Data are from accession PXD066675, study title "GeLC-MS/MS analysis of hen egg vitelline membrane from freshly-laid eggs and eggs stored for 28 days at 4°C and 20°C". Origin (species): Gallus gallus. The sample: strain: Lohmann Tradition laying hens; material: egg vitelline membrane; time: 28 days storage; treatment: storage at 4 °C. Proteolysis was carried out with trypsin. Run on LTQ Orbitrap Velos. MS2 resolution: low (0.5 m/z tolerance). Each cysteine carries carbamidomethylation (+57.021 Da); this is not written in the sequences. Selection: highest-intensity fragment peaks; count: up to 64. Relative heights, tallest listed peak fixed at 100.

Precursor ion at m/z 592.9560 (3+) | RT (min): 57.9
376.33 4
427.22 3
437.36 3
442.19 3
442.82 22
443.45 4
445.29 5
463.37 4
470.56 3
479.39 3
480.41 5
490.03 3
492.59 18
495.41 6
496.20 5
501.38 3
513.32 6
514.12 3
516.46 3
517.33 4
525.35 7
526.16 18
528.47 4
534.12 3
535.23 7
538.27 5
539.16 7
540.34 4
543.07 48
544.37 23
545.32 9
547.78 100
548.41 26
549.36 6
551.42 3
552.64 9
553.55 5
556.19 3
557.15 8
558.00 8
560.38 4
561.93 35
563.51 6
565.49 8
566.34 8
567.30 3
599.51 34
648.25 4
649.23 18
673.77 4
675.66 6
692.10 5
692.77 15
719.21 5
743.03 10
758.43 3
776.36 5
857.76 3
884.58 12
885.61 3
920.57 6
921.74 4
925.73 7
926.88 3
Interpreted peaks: 884.58: y8, 442.82: y8^2, 492.59: y9^2 +V, 543.07: y10^2 +T, 599.51: y11^2 +I, 649.23: y12^2 +V, 692.77: y13^2 +S, 743.03: y14^2 +T, 552.64: b10^2, 885.61: y8 13C
Proposed sequence: EYTSVITVPNGGHW[Dioxidation]GK, probability 0.75 / something else, probability 0.25
Measured neutral mass: 1775.846 Da